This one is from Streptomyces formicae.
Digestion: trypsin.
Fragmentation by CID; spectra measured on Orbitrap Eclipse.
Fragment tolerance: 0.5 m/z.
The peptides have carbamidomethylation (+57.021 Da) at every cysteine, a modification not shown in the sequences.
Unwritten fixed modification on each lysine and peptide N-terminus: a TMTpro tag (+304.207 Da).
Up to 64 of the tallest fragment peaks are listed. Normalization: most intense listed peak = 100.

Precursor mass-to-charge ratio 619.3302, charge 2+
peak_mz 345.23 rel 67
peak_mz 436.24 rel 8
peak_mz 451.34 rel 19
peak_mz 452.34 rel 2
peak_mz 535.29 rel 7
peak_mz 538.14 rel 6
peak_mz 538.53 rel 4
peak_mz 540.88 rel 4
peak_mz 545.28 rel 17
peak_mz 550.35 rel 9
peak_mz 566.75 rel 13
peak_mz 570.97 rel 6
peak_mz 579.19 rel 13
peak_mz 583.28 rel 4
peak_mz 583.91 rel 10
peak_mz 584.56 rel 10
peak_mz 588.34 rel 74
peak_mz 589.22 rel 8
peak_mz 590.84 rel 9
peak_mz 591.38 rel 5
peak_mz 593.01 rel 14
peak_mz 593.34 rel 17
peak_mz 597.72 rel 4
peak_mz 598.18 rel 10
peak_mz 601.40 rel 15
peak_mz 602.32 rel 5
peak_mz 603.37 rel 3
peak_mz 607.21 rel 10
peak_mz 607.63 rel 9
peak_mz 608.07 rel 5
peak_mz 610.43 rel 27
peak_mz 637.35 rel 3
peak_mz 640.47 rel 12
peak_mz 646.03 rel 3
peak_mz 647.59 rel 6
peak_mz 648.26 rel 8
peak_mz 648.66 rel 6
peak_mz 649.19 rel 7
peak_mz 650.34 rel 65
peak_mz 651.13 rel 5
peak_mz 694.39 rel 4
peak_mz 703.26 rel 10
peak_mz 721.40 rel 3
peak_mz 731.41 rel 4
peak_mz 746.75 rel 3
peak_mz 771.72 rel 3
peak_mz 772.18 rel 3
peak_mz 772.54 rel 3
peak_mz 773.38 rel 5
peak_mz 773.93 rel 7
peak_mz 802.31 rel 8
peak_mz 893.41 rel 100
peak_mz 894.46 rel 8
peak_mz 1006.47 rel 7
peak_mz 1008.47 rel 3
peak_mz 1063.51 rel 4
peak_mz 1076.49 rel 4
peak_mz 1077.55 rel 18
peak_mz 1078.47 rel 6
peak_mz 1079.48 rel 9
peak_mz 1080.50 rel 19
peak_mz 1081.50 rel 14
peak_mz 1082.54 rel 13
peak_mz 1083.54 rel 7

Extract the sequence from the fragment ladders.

Precursor m/z = 619.3302, charge = 2+, neutral mass = 1236.646 Da.

The y ladder begins at 19.018 (water plus a proton) and is read from the C-terminus:
y 345.23: +326.21 = tentatively Y + Y
y 588.34: +243.11 = a mass that would fit D + Q, or E + N, or G + W, or R + S
y 703.26: +114.92 = D
y 802.31: +99.05 = V
How far from the last y ion to MH+? 435.34 = M with the terminal +304.21

b series, read from the N-terminus, starting from a proton (1.007):
b1 436.24: +435.23 = M with the terminal +304.21
b2 535.29: +99.05 = V
b3 650.34: +115.05 = D
b4 721.40: +71.06 = A
b6 893.41: +172.01 = a mass that would fit A + T, or D + G
b7 1006.47: +113.06 = L/I
b8 1063.51: +57.04 = G
End of the b ladder to MH+ - H2O: 156.13 = R

Combined: MVDA(172.01 Da)LGR. These steps give only the mass of each gap. L stands for leucine or isoleucine, which have the same mass.

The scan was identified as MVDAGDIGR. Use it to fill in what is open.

- GD: calculated 172.048, observed 172.01
The peptide's calculated mass is 1236.646 Da.

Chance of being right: 99%
Matched peaks:
* 345.23 = y3
* 436.24 = b1
* 535.29 = b2
* 588.34 = y6
* 589.22 = y6+i
* 610.43 = precursor-18(2+)
* 650.34 = b3
* 703.26 = y7
* 721.40 = b4
* 802.31 = y8
* 893.41 = b6
* 894.46 = b6+i
* 1006.47 = b7
* 1063.51 = b8